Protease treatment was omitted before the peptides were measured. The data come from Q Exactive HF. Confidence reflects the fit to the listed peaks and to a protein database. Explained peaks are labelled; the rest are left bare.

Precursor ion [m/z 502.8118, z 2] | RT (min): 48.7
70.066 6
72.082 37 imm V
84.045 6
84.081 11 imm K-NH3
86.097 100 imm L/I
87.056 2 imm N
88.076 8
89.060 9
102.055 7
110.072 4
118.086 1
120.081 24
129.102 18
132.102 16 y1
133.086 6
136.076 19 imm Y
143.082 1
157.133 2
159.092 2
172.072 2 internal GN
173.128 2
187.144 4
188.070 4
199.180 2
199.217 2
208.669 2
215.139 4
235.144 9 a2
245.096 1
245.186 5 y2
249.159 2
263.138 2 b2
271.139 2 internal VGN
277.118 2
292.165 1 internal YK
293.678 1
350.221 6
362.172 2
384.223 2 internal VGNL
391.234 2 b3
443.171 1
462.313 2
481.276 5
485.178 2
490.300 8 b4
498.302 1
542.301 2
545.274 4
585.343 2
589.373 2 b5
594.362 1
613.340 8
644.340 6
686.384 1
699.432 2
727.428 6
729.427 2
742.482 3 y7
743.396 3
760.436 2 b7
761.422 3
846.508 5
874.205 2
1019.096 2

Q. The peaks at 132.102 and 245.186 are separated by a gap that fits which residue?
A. The gap comes to 113.084. The residue that fits is leucine or isoleucine (L/I), residue mass 113.084.

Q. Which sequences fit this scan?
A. VYKVVGNLL (0.99)